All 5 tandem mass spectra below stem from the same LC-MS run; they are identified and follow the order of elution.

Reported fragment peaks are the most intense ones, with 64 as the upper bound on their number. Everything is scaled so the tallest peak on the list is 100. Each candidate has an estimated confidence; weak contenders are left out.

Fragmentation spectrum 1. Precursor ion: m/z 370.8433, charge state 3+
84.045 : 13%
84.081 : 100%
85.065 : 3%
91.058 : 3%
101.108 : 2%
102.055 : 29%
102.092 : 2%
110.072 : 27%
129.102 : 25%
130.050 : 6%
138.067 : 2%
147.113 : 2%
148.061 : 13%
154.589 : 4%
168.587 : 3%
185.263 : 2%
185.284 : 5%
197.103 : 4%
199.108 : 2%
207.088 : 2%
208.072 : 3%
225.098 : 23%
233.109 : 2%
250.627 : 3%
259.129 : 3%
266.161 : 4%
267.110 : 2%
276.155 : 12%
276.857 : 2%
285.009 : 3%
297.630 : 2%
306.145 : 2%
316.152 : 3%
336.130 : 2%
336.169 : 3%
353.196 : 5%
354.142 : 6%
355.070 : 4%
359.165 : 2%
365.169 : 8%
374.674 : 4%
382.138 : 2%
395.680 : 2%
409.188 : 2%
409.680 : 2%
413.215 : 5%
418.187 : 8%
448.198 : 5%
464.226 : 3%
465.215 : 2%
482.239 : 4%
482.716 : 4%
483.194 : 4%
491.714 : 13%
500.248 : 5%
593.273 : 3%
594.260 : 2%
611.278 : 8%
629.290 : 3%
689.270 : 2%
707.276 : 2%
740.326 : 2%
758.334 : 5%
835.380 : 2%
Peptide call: KSHEESHKE
Estimated confidence: very strong, 99%
Mods: none
Explained intensity: 74%
Peak labels:
84.045 : 13% imm(E-18)
84.081 : 100% imm(K-17)
85.065 : 3% unassigned
91.058 : 3% unassigned
101.108 : 2% a1
102.055 : 29% imm(E)
102.092 : 2% unassigned
110.072 : 27% imm(H)
129.102 : 25% unassigned
130.050 : 6% y1-18
138.067 : 2% unassigned
147.113 : 2% unassigned
148.061 : 13% y1
154.589 : 4% unassigned
168.587 : 3% b3-17^2
185.263 : 2% unassigned
185.284 : 5% unassigned
197.103 : 4% unassigned
199.108 : 2% b2-17
207.088 : 2% unassigned
208.072 : 3% unassigned
225.098 : 23% unassigned
233.109 : 2% b4-17^2
250.627 : 3% y4^2
259.129 : 3% y2-17
266.161 : 4% unassigned
267.110 : 2% unassigned
276.155 : 12% y2
276.857 : 2% unassigned
285.009 : 3% unassigned
297.630 : 2% b5-17^2
306.145 : 2% b5^2
316.152 : 3% unassigned
336.130 : 2% internal-SHE-18
336.169 : 3% b3-17
353.196 : 5% b3
354.142 : 6% internal-SHE
355.070 : 4% unassigned
359.165 : 2% unassigned
365.169 : 8% p-17^3
374.674 : 4% unassigned
382.138 : 2% unassigned
395.680 : 2% unassigned
409.188 : 2% b7-18^2
409.680 : 2% b7-17^2
413.215 : 5% y3
418.187 : 8% b7^2
448.198 : 5% y7^2
464.226 : 3% b4-18
465.215 : 2% b4-17
482.239 : 4% b4
482.716 : 4% y8-18^2
483.194 : 4% y8-17^2
491.714 : 13% y8^2
500.248 : 5% y4
593.273 : 3% b5-18
594.260 : 2% b5-17
611.278 : 8% b5
629.290 : 3% y5
689.270 : 2% unassigned
707.276 : 2% unassigned
740.326 : 2% y6-18
758.334 : 5% y6
835.380 : 2% b7

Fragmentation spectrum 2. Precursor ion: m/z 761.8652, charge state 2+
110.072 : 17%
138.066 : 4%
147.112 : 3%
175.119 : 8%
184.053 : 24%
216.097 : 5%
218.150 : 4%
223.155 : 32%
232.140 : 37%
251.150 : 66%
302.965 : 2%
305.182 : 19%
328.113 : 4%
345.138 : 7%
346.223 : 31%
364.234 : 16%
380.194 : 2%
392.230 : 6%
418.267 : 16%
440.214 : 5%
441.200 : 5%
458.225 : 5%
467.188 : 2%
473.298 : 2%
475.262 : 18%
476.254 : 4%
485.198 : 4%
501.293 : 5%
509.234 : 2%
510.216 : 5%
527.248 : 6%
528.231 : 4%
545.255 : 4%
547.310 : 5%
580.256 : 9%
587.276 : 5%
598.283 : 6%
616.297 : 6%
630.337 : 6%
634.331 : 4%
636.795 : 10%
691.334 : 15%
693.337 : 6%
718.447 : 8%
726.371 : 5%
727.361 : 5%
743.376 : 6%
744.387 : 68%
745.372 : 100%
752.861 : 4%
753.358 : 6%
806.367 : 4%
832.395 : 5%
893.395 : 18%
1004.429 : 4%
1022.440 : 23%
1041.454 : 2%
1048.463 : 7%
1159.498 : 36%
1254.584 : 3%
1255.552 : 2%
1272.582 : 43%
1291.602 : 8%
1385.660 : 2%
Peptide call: HLLHESDTDKDGR
Estimated confidence: very strong, 99%
Mods: none
Explained intensity: 55%
Peak labels:
110.072 : 17% imm(H)
138.066 : 4% unassigned
147.112 : 3% unassigned
175.119 : 8% y1
184.053 : 24% unassigned
216.097 : 5% unassigned
218.150 : 4% unassigned
223.155 : 32% a2
232.140 : 37% y2
251.150 : 66% b2
302.965 : 2% unassigned
305.182 : 19% unassigned
328.113 : 4% unassigned
345.138 : 7% unassigned
346.223 : 31% b3-18
364.234 : 16% b3
380.194 : 2% internal-LHE
392.230 : 6% unassigned
418.267 : 16% unassigned
440.214 : 5% unassigned
441.200 : 5% unassigned
458.225 : 5% unassigned
467.188 : 2% unassigned
473.298 : 2% a4
475.262 : 18% y4
476.254 : 4% unassigned
485.198 : 4% unassigned
501.293 : 5% b4
509.234 : 2% unassigned
510.216 : 5% unassigned
527.248 : 6% unassigned
528.231 : 4% unassigned
545.255 : 4% unassigned
547.310 : 5% unassigned
580.256 : 9% y10^2
587.276 : 5% unassigned
598.283 : 6% unassigned
616.297 : 6% unassigned
630.337 : 6% b5
634.331 : 4% unassigned
636.795 : 10% y11^2
691.334 : 15% y6
693.337 : 6% y12^2
718.447 : 8% unassigned
726.371 : 5% unassigned
727.361 : 5% unassigned
743.376 : 6% unassigned
744.387 : 68% unassigned
745.372 : 100% unassigned
752.861 : 4% p-18^2
753.358 : 6% p-17^2
806.367 : 4% y7
832.395 : 5% b7
893.395 : 18% y8
1004.429 : 4% y9-18
1022.440 : 23% y9
1041.454 : 2% unassigned
1048.463 : 7% b9
1159.498 : 36% y10
1254.584 : 3% unassigned
1255.552 : 2% y11-17
1272.582 : 43% y11
1291.602 : 8% b11
1385.660 : 2% y12

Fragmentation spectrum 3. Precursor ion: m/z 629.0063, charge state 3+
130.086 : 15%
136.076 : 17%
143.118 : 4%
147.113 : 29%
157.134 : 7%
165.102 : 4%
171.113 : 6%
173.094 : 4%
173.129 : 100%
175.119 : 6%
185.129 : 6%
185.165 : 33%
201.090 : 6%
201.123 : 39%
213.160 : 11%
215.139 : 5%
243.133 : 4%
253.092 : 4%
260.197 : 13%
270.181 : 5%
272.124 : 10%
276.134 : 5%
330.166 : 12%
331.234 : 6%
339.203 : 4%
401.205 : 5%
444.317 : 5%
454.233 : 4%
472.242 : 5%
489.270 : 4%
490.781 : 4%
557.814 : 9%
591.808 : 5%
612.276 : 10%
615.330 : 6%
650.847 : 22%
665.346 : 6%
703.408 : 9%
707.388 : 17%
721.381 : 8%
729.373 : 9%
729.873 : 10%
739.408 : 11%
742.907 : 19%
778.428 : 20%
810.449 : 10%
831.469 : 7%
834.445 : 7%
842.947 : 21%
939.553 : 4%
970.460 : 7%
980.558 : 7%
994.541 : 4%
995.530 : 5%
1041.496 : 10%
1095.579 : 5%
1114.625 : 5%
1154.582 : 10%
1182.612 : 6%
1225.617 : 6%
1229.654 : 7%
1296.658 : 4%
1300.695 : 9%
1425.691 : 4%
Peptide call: SLEAAIADAEQRGELAIK
Estimated confidence: very strong, 99%
Mods: none
Explained intensity: 59%
Peak labels:
130.086 : 15% y1-17
136.076 : 17% unassigned
143.118 : 4% unassigned
147.113 : 29% y1
157.134 : 7% internal-AI-28
165.102 : 4% unassigned
171.113 : 6% unassigned
173.094 : 4% unassigned
173.129 : 100% a2
175.119 : 6% unassigned
185.129 : 6% internal-AI
185.165 : 33% unassigned
201.090 : 6% unassigned
201.123 : 39% b2
213.160 : 11% unassigned
215.139 : 5% internal-LE-28
243.133 : 4% internal-LE
253.092 : 4% unassigned
260.197 : 13% y2
270.181 : 5% unassigned
272.124 : 10% internal-EAA
276.134 : 5% unassigned
330.166 : 12% b3
331.234 : 6% y3
339.203 : 4% unassigned
401.205 : 5% b4
444.317 : 5% y4
454.233 : 4% b5-18
472.242 : 5% b5
489.270 : 4% unassigned
490.781 : 4% unassigned
557.814 : 9% y10^2
591.808 : 5% unassigned
612.276 : 10% unassigned
615.330 : 6% y11^2
650.847 : 22% y12^2
665.346 : 6% unassigned
703.408 : 9% unassigned
707.388 : 17% y13^2
721.381 : 8% unassigned
729.373 : 9% unassigned
729.873 : 10% unassigned
739.408 : 11% unassigned
742.907 : 19% y14^2
778.428 : 20% y15^2
810.449 : 10% unassigned
831.469 : 7% unassigned
834.445 : 7% unassigned
842.947 : 21% y16^2
939.553 : 4% unassigned
970.460 : 7% unassigned
980.558 : 7% unassigned
994.541 : 4% unassigned
995.530 : 5% unassigned
1041.496 : 10% unassigned
1095.579 : 5% unassigned
1114.625 : 5% y10
1154.582 : 10% unassigned
1182.612 : 6% unassigned
1225.617 : 6% unassigned
1229.654 : 7% y11
1296.658 : 4% unassigned
1300.695 : 9% y12
1425.691 : 4% unassigned

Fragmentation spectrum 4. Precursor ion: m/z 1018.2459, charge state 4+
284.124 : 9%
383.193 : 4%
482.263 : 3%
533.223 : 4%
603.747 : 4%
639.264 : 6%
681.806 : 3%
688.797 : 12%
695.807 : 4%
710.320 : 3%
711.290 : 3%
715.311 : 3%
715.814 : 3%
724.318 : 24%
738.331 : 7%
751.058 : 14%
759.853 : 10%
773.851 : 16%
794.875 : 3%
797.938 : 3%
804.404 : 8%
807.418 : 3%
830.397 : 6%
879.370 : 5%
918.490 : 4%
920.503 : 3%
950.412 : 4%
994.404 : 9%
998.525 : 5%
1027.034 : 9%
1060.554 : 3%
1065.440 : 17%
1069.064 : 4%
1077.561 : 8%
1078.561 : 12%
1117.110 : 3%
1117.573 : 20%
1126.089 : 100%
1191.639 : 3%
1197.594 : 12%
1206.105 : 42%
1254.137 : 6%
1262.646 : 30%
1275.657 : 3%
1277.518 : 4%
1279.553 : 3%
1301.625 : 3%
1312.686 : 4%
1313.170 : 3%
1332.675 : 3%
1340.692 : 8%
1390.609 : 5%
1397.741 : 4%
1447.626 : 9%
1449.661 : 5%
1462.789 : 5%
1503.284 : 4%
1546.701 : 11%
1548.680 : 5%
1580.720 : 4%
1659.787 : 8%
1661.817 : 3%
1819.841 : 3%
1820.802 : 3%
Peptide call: APDAGGC(cam)LHADPDLGVLC(cam)PTGC(cam)QLQEALLQQERPIRN
Estimated confidence: strong, 90%
Mods: carbamidomethylation on C7, carbamidomethylation on C18 and carbamidomethylation on C22
Explained intensity: 75%
Peak labels:
284.124 : 9% b3
383.193 : 4% internal-PDLG
482.263 : 3% internal-PDLGV
533.223 : 4% b11^2
603.747 : 4% unassigned
639.264 : 6% b13^2
681.806 : 3% unassigned
688.797 : 12% unassigned
695.807 : 4% b14^2
710.320 : 3% unassigned
711.290 : 3% unassigned
715.311 : 3% b15-18^2
715.814 : 3% b15-18^2 isotope
724.318 : 24% b15^2
738.331 : 7% unassigned
751.058 : 14% y19^3
759.853 : 10% unassigned
773.851 : 16% b16^2
794.875 : 3% unassigned
797.938 : 3% y13^2
804.404 : 8% y20^3
807.418 : 3% unassigned
830.397 : 6% b17^2
879.370 : 5% b9
918.490 : 4% unassigned
920.503 : 3% unassigned
950.412 : 4% b10
994.404 : 9% unassigned
998.525 : 5% y16^2
1027.034 : 9% y17^2
1060.554 : 3% unassigned
1065.440 : 17% b11
1069.064 : 4% unassigned
1077.561 : 8% y18^2
1078.561 : 12% unassigned
1117.110 : 3% unassigned
1117.573 : 20% y19-17^2
1126.089 : 100% y19^2
1191.639 : 3% unassigned
1197.594 : 12% y20-17^2
1206.105 : 42% y20^2
1254.137 : 6% y21-17^2
1262.646 : 30% y21^2
1275.657 : 3% unassigned
1277.518 : 4% b13
1279.553 : 3% unassigned
1301.625 : 3% unassigned
1312.686 : 4% unassigned
1313.170 : 3% unassigned
1332.675 : 3% unassigned
1340.692 : 8% y23^2
1390.609 : 5% b14
1397.741 : 4% unassigned
1447.626 : 9% b15
1449.661 : 5% unassigned
1462.789 : 5% unassigned
1503.284 : 4% y26^2
1546.701 : 11% b16
1548.680 : 5% unassigned
1580.720 : 4% unassigned
1659.787 : 8% b17
1661.817 : 3% unassigned
1819.841 : 3% b18
1820.802 : 3% unassigned

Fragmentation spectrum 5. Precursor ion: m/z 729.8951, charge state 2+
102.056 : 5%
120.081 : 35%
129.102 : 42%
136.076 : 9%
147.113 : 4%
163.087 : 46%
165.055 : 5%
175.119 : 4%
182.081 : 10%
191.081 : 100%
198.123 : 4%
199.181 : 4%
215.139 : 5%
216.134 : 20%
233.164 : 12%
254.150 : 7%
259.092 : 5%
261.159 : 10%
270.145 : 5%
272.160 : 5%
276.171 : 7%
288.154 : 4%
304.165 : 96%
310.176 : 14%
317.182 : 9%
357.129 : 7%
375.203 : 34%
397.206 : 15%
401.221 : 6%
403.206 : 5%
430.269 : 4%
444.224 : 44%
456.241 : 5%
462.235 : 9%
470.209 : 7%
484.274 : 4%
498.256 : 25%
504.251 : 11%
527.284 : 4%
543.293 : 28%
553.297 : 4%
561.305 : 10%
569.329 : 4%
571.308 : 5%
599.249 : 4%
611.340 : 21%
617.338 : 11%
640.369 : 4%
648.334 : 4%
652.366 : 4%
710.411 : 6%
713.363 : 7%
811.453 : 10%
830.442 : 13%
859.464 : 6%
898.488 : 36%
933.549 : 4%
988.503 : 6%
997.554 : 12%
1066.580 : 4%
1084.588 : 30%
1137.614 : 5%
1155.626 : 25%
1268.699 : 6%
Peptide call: (carb)-FLASVSTVLTSKY
Estimated confidence: very strong, 99%
Mods: carbamylation on the N-terminus
Explained intensity: 78%
Peak labels:
102.056 : 5% unassigned
120.081 : 35% imm(F)
129.102 : 42% unassigned
136.076 : 9% imm(Y)
147.113 : 4% unassigned
163.087 : 46% a1
165.055 : 5% unassigned
175.119 : 4% unassigned
182.081 : 10% y1
191.081 : 100% b1
198.123 : 4% internal-SK-18
199.181 : 4% unassigned
215.139 : 5% internal-LT
216.134 : 20% internal-SK
233.164 : 12% unassigned
254.150 : 7% internal-LAS-18
259.092 : 5% unassigned
261.159 : 10% unassigned
270.145 : 5% internal-VST-18
272.160 : 5% internal-LAS
276.171 : 7% a2
288.154 : 4% internal-VST
304.165 : 96% b2
310.176 : 14% y2
317.182 : 9% internal-TSK
357.129 : 7% unassigned
375.203 : 34% b3
397.206 : 15% y3
401.221 : 6% unassigned
403.206 : 5% unassigned
430.269 : 4% internal-LTSK
444.224 : 44% b4-18
456.241 : 5% unassigned
462.235 : 9% b4
470.209 : 7% unassigned
484.274 : 4% unassigned
498.256 : 25% y4
504.251 : 11% unassigned
527.284 : 4% unassigned
543.293 : 28% b5-18
553.297 : 4% unassigned
561.305 : 10% b5
569.329 : 4% unassigned
571.308 : 5% unassigned
599.249 : 4% unassigned
611.340 : 21% y5
617.338 : 11% unassigned
640.369 : 4% unassigned
648.334 : 4% b6
652.366 : 4% unassigned
710.411 : 6% y6
713.363 : 7% unassigned
811.453 : 10% y7
830.442 : 13% b8-18
859.464 : 6% unassigned
898.488 : 36% y8
933.549 : 4% unassigned
988.503 : 6% unassigned
997.554 : 12% y9
1066.580 : 4% y10-18
1084.588 : 30% y10
1137.614 : 5% y11-18
1155.626 : 25% y11
1268.699 : 6% y12

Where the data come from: The biological source of the sample is Homo sapiens. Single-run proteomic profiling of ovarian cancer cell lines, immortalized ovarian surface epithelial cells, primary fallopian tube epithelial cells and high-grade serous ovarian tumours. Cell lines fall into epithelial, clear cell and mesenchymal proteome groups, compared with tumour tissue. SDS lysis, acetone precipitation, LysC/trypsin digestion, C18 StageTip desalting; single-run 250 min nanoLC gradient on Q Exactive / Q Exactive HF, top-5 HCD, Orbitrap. Acquired with HCD fragmentation.